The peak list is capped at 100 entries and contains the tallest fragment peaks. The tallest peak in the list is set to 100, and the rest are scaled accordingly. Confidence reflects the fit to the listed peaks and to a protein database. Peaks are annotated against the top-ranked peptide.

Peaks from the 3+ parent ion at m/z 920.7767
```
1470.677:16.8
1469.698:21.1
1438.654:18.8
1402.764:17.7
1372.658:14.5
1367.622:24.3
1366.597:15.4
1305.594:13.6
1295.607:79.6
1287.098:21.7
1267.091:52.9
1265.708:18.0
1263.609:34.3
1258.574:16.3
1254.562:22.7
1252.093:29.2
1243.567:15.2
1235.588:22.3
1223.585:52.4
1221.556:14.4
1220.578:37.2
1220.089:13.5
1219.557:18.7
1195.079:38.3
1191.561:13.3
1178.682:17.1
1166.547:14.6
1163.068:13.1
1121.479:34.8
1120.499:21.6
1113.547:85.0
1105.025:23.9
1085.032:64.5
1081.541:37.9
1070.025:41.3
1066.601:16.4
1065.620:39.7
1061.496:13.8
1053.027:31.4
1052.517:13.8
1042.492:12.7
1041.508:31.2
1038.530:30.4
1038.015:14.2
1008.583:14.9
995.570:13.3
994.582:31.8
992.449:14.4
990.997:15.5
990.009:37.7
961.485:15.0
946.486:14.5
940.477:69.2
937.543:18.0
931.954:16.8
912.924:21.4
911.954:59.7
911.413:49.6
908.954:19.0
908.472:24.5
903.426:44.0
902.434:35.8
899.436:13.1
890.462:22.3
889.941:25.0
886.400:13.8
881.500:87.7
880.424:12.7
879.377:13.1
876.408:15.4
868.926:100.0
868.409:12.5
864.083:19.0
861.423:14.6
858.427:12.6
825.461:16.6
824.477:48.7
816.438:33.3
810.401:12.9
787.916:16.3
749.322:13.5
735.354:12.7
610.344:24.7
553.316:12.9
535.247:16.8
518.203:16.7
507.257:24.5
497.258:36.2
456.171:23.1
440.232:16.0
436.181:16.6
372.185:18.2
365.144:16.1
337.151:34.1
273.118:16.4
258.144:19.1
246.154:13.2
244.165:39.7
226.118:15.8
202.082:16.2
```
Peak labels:
246.154  y2
440.232  y3
497.258  y4
610.344  y5
824.477  y7
881.500  y8
994.582  y9
1065.620  y10
1178.682  y11
1265.708  y12
1402.764  y13
787.916  y15^2+
816.438  y16^2+
889.941  y17^2+
940.477  y18^2+
990.009  y19^2+
1070.025  y20^2+
1113.547  y21^2+
1195.079  y22^2+
1223.585  y23^2+
1252.093  y24^2+
1295.607  y25^2+
258.144  b3
372.185  b5
535.247  b6
908.472  y18-CH4SO^2+
931.954  y18-NH3^2+
1061.496  y20-NH3^2+
1081.541  y21-CH4SO^2+
1105.025  y21-NH3^2+
1163.068  y22-CH4SO^2+
1220.089  y24-CH4SO^2+
1243.567  y24-NH3^2+
1263.609  y25-CH4SO^2+
1287.098  y25-NH3^2+
507.257  a6
202.082  SGG internal
365.144  SGGY internal
Match: AVSGGYSC[Carbamidomethyl]VTM[Oxidation]GGDHSLAIGTIIGH[Carbamidomethyl]AR (confidence 90%)
Theoretical neutral mass: 2759.3119 Da
Precursor error: -1.3 ppm
Explained intensity: 45%
Measured neutral mass: 2759.308 Da
Residues whose order the peaks leave open: A1-V2, G13-D14, T21-I22, A26-R27

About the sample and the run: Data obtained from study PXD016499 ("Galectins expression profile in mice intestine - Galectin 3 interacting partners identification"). The sample was taken from Mus musculus. Sample conditions: strain: C57BL/6; material: jejunum enterocytes. For digestion, trypsin was used. Spectra were acquired by HCD fragmentation.